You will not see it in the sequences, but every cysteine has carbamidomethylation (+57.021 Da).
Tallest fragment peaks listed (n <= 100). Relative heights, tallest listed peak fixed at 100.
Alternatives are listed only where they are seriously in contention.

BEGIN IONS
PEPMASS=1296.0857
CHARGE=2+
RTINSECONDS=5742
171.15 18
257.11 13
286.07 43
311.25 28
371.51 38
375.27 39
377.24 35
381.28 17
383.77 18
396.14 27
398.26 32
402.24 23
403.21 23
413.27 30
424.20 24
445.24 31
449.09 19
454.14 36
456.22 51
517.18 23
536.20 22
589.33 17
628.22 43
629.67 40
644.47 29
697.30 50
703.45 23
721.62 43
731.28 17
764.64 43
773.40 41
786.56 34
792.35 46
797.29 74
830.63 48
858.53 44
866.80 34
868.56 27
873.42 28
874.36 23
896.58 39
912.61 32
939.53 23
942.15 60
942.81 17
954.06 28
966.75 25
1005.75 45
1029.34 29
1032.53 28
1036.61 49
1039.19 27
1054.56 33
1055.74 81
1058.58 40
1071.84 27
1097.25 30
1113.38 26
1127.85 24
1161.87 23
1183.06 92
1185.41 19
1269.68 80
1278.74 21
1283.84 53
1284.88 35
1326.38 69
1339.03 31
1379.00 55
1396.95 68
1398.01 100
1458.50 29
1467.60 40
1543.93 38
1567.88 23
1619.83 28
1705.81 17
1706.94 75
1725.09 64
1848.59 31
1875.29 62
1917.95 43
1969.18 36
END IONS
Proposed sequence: AGFGSDADFQQALTQTGYGSADDLR (90%)
PTMs: none
Elemental formula: C110H163N31O42
Calculated mass: 2590.1572 Da
Mass error: -0.1 ppm
Intensity explained: 13%
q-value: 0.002
Organism: Deinococcus radiodurans
Stretches of unproven order: A1-D6, A7-D8, Q10-A12, T14-Q15, T16-G17, Y18-S20, A21-R25
Annotation: y(5) 589.33, y(8) 896.58, y(10) 1054.56, y(12) 1283.84, y(13) 1396.95, y(19)(2+) 1029.34, b(8) 721.62, b(9) 868.56, b(5)-18 402.24, b(8)-18 703.45, y(12) M+1 1284.88

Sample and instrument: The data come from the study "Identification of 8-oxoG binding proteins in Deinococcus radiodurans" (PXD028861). Source organism: Deinococcus radiodurans R1 = ATCC 13939 = DSM 20539. Sample details: strain: R1 (ATCC 13939); material: whole-cell lysate; genotype: wild type; treatment: 8-oxoG-modified RNA bait; medium: TGY; time: harvested at OD600 0.8; extract: RNA affinity pull-down eluate. Digest: trypsin. MS/MS fragmentation: HCD. The fragment scans are low resolution (about ±0.5 m/z).